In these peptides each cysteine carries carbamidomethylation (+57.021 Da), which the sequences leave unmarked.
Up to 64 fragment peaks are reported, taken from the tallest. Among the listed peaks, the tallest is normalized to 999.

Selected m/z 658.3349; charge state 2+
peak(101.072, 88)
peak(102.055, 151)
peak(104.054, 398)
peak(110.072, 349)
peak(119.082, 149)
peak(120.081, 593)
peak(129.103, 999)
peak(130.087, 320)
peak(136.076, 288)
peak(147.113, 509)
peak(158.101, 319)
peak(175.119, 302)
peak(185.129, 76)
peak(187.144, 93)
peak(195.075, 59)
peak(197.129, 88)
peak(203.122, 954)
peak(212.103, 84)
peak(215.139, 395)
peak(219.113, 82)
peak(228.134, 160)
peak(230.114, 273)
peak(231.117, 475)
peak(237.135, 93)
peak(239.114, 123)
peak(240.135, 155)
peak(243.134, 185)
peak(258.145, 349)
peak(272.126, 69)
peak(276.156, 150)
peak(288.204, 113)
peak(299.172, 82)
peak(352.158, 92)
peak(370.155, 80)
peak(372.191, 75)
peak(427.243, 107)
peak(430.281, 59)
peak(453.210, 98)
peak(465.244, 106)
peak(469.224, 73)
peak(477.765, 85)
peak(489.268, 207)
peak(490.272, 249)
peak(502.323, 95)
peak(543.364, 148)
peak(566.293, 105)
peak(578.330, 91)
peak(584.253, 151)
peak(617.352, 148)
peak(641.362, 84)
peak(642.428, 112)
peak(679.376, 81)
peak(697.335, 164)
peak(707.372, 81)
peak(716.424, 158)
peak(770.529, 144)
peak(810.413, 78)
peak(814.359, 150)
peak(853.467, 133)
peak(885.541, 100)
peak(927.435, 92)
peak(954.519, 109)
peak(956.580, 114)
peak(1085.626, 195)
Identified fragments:
y1 +K	147.113
y2 +E	276.156
y4 +LI	502.323
y5 +D	617.352
y6 +V	716.424
y7 +H	853.467
y7++	427.243
y8 +T	954.519
y8++	477.765
b2 +MV	231.117
b7	814.359
b8 +L	927.435
y1-H2O	129.103
y1-NH3	130.087
y2-H2O	258.145
a2	203.122
int(MTH)	370.155
int(THVD)	453.210
int(HVDL)	465.244
int(VMTH)	469.224
imm(E)	102.055
imm(M)	104.054
imm(H)	110.072
ID: MVMTHVDLIEK (strong, 90%)
Modifications: none | Precursor mass error: -9.4 ppm | Share of listed intensity explained: 50% | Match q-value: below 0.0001 | Organism: Neurospora crassa

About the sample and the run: The sample was prepared from Neurospora crassa. Sample details: strain: FGSC 2489; genotype: wild type; medium: Vogel's salts, pre-grown on 2% sucrose; treatment: cellobiose; dose: 0.5%; time: 2 minute. Enzyme: trypsin. Note that the instrument was Q Exactive.